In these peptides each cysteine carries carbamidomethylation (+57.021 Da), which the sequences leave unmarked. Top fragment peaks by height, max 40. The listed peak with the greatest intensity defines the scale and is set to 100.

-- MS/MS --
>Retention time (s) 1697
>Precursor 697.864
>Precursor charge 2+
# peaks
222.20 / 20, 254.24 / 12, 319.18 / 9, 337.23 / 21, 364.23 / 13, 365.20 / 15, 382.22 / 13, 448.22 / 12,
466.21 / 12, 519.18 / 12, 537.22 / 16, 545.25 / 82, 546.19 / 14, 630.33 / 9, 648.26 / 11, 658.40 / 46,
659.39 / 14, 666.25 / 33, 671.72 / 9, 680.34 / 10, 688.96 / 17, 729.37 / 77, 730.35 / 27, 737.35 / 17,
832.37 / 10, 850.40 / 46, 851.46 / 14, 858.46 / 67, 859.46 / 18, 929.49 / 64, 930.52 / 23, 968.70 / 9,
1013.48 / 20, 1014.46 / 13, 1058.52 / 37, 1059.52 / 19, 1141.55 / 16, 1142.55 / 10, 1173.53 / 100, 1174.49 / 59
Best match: SK[Label:13C(6)]DEAEALYQTK[Label:13C(6)]
Estimated probability: 99%
Modifications: a heavy SILAC label on K2 and a heavy SILAC label on K12
Molecular formula: C47[13C]12H95N15O23
Calculated mass: 1393.7128 Da
Matched intensity: 96%
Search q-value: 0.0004
Protein's organism: Mus musculus
Stretches of unproven order: S1-K2, T11-K12
Peaks accounted for: 1173.53 (y10), 545.25 (y4), 729.37 (y6), 858.46 (y7), 929.49 (y8), 1174.49 (y10 M+1), 850.40 (b8), 658.40 (y5), 1058.52 (y9), 666.25 (b6), 730.35 (y6 M+1), 930.52 (y8 M+1), 337.23 (b3), 1013.48 (b9), 222.20 (b2), 1059.52 (y9 M+1), 859.46 (y7 M+1), 688.96 (precursor-18^2+), 737.35 (b7), 537.22 (b5), 1141.55 (b10), 365.20 (y3-17 or y6^2+), 851.46 (b8 M+1), 659.39 (y5 M+1), 546.19 (y4 M+1), 364.23 (y3-18), 382.22 (y3), 1014.46 (b9 M+1), 519.18 (b5-18), 466.21 (b4), 448.22 (b4-18), 254.24 (y2), 648.26 (b6-18), 832.37 (b8-18), 1142.55 (b10 M+1), 319.18 (b3-18)

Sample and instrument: The sample derives from Mus musculus. Enzyme: trypsin. The method of fragmentation was CID. Expect fragment mass errors of up to 0.5 m/z.